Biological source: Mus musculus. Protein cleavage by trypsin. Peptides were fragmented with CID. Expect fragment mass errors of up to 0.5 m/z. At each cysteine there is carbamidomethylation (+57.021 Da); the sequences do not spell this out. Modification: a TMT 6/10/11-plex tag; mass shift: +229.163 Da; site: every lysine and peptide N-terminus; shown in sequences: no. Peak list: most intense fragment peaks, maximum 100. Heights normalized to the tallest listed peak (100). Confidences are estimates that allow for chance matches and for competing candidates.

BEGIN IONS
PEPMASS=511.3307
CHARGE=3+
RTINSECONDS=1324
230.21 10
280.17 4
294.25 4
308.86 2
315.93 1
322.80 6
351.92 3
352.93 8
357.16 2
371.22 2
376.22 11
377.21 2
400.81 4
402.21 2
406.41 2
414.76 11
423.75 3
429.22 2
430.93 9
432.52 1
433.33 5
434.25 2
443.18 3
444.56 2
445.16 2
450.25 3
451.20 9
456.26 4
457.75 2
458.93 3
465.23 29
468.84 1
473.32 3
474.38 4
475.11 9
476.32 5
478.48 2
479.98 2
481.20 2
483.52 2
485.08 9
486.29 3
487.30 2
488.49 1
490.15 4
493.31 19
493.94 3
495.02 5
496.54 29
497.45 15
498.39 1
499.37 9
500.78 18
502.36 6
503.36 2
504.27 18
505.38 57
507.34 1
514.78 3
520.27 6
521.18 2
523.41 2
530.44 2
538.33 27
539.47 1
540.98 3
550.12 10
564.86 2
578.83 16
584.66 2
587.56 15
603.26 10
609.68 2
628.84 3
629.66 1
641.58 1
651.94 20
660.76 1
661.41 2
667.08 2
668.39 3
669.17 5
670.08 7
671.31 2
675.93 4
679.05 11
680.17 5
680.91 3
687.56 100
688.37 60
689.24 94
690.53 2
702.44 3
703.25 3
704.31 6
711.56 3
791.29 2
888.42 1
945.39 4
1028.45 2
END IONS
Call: KGPSTVQK [0.99]
Formula: C60[13C]12H125N14[15N]3O18
Error: +0.0 ppm
Explained intensity: 23%
Protein: Transcription elongation factor SPT6 (Supt6h, Q62383)
Position in protein: 351-358
Taxon: Mus musculus
Neutral mass: 1530.970 Da
Order taken from the database: G2-S4
Assigned peaks:
505.38	parent-H2O+++
465.23	b(5)++
504.27	y(2)
578.83	b(7)++
587.56	b(1)
376.22	y(1)
414.76	b(4)++
603.26	y(3)
352.93	y(4)++
704.31	y(4)
945.39	y(7)
514.78	b(6)++
473.32	y(7)++
1028.45	b(6)
377.21	y(1) iso1